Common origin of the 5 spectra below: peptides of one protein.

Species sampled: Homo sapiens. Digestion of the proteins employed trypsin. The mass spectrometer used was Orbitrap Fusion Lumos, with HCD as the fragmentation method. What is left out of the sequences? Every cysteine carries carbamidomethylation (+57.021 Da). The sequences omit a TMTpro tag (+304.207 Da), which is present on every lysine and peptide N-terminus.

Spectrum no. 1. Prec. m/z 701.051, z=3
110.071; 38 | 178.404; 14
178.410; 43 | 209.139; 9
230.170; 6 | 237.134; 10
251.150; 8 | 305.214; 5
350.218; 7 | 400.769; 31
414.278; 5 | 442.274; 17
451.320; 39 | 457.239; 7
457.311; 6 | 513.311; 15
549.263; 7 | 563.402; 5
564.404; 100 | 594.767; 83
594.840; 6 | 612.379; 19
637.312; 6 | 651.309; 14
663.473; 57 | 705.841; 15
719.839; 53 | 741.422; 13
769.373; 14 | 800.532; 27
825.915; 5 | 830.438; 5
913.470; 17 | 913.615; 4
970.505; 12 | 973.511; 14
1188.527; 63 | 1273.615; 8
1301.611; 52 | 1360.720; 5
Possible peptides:
* HAVEGDCDIHVLK: 99%
Fragment ions: y1 at 451.320, y2 at 564.404, y3 at 663.473, y4 at 800.532, y4^2+ at 400.769, y5 at 913.615, y5^2+ at 457.311, y7^2+ at 594.840, y9 at 1360.720, y12^2+ at 830.438, b1 at 442.274, b2 at 513.311, b3 at 612.379, b4 at 741.422, b6 at 913.470, b6^2+ at 457.239, b8 at 1188.527, b8^2+ at 594.767, b9 at 1301.611, b9^2+ at 651.309, b10^2+ at 719.839, b11^2+ at 769.373, b12^2+ at 825.915, a1 at 414.278, a9 at 1273.615, internal HV-CO at 209.139, internal HV at 237.134, internal IH at 251.150, internal IHV at 350.218, imm(H) at 110.071, tag ion at 305.214

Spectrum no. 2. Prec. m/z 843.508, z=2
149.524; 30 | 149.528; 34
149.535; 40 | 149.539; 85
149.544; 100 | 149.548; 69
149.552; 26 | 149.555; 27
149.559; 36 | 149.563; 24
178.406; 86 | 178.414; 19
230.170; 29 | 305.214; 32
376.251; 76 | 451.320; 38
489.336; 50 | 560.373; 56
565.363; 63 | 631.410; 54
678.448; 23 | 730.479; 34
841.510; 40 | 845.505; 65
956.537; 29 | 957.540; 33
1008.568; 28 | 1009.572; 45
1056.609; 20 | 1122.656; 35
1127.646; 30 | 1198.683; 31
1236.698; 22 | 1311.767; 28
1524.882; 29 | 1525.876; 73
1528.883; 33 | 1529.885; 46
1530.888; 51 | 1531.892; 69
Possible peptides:
* ALAAVDYINK: 99%
Fragment ions: y1 at 451.320, y2 at 565.363, y3 at 678.448, y4 at 841.510, y5 at 956.537, b1 at 376.251, b2 at 489.336, b3 at 560.373, b4 at 631.410, b5 at 730.479, b6 at 845.505, b7 at 1008.568, tag ion at 305.214, y5 iso1 at 957.540

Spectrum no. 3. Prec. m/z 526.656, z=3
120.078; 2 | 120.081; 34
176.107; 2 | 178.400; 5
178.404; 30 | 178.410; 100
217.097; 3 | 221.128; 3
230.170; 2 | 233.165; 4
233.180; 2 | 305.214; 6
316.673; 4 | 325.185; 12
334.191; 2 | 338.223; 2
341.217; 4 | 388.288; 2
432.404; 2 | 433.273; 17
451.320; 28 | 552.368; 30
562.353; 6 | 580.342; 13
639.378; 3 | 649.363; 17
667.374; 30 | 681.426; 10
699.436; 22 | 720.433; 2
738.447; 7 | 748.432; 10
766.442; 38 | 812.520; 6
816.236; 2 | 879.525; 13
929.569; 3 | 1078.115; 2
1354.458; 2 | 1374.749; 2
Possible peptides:
* QFSVLFTK: 99%
Fragment ions: y1 at 451.320, y2 at 552.368, y3 at 699.436, y4 at 812.520, b1 at 433.273, b2 at 580.342, b3 at 667.374, b4 at 766.442, b5 at 879.525, y3-H2O at 681.426, y3-H2O^2+ at 341.217, b3-H2O at 649.363, b4-H2O at 748.432, a3 at 639.378, a4 at 738.447, imm(F) at 120.081, tag ion at 305.214

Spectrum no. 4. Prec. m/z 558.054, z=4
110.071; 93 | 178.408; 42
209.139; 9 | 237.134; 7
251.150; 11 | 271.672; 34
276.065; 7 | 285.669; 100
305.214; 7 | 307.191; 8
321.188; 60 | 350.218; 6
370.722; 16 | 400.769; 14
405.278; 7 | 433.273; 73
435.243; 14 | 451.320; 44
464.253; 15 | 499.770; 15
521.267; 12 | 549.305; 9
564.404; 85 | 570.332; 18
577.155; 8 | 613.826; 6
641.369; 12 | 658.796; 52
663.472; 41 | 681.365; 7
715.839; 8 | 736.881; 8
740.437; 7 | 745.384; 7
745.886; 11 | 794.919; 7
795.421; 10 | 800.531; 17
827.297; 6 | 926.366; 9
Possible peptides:
* QHAVEGDCDIHVLK: 99%
Fragment ions: y1 at 451.320, y2 at 564.404, y3 at 663.472, y4 at 800.531, y4^2+ at 400.769, y10^2+ at 745.384, y11^2+ at 794.919, b1 at 433.273, b2 at 570.332, b2^2+ at 285.669, b3 at 641.369, b3^2+ at 321.188, b4 at 740.437, b4^2+ at 370.722, b5^2+ at 435.243, b7^2+ at 521.267, b9^2+ at 658.796, a1 at 405.278, internal HV-CO at 209.139, internal HV at 237.134, internal IH at 251.150, internal DC at 276.065, internal IHV at 350.218, imm(H) at 110.071, tag ion at 305.214, y10^2+ iso1 at 745.886, y11^2+ iso1 at 795.421

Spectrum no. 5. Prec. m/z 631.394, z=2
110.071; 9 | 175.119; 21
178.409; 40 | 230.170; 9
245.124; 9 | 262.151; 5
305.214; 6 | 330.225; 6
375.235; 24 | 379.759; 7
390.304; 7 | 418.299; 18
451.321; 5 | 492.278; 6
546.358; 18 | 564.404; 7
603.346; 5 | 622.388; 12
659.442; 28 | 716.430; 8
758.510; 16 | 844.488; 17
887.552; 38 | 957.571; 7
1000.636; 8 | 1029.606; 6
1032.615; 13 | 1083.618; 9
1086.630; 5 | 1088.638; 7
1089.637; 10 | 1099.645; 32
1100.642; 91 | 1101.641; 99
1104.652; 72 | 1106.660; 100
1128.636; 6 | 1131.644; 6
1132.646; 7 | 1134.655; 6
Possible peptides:
* LQLVEISR: 99%
Fragment ions: y1 at 175.119, y2 at 262.151, y3 at 375.235, y5 at 603.346, y6 at 716.430, y7 at 844.488, b1 at 418.299, b2 at 546.358, b3 at 659.442, b4 at 758.510, b5 at 887.552, b6 at 1000.636, y2-NH3 at 245.124, a1 at 390.304, precursor-H2O^2+ at 622.388, tag ion at 305.214

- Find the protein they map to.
  Alpha-2-HS-glycoprotein (AHSG, P12763, Bos taurus).

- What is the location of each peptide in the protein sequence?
  ALAAVDYINK (41-50), QHAVEGDCDIHVLK (107-120), HAVEGDCDIHVLK (108-120), QFSVLFTK (124-131), LQLVEISR (180-187).

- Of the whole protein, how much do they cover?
  The protein has 359 residues and they cover 40 of them (11%).